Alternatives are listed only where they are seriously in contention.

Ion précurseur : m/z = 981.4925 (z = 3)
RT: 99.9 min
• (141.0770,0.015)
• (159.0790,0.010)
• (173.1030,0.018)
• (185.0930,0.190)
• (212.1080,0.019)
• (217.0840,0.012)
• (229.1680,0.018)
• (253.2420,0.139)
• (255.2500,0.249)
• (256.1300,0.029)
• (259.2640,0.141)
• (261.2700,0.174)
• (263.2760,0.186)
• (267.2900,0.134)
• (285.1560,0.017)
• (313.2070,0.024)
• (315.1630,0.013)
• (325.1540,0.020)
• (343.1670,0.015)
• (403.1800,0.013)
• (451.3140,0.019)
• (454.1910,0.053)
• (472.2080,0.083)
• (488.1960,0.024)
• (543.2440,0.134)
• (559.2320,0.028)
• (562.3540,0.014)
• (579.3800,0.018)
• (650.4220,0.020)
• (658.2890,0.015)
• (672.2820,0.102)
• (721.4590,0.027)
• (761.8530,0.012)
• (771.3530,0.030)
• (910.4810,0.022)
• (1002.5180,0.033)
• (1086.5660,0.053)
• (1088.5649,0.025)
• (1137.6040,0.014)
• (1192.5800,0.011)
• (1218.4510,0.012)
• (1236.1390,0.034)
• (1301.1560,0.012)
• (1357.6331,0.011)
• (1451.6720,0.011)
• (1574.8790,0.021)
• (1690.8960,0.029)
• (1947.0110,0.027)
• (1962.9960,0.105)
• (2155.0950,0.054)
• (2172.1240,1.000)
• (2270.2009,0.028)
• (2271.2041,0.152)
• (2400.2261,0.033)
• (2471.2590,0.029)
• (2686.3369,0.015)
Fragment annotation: 451.3140: y1 +K[TMTpro], 579.3800: y2 +Q, 650.4220: y3 +A, 721.4590: y4 +A, 1574.8790: y12, 1947.0110: y16, 1002.5180: y17 2+ +G, 2172.1240: y19 +PA, 1086.5660: y19 2+, 2271.2041: y20 +V, 2400.2261: y21 +E, 2471.2590: y22 +A, 1236.1390: y22 2+, 185.0930: b2 +[Acetyl]-AA, 256.1300: b3 +A, 343.1670: b4 +S, 472.2080: b5 +E, 543.2440: b6 +A, 672.2820: b7 +E, 771.3530: b8 +V, 562.3540: y2-NH3, 2155.0950: y19-NH3, 325.1540: b4-H2O, 454.1910: b5-H2O, 217.0840: internal SE
Assignment: [Acetyl]-AAASEAEVPAGGAEDRPSAAEELAAQK[TMTpro] 0.99
PTMs: acetylation on the N-terminus and a TMTpro tag on K27; Elemental formula: C117[13C]7H201N33[15N]2O47; Calculated mass: 2941.4590 Da; Error: -1.1 ppm; Intensity explained: 59%; Organism: Cricetulus griseus; Observed mass: 2941.456 Da; Residues the ladder does not order: A1-A2, P9-A10, G12-D15, R16-L23

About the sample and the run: The sample was taken from Cricetulus griseus. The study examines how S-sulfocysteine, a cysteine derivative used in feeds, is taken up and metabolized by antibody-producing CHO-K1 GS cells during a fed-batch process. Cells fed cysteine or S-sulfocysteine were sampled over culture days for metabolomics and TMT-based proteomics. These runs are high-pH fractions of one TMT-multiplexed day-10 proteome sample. Sample conditions: run type: fraction series; strain: CHO-K1 GS; material: cells; extract: tryptic peptides, high pH reversed-phase fraction; fraction: fraction 1. Digestion of the proteins employed trypsin. The spectra were recorded on timsTOF Pro.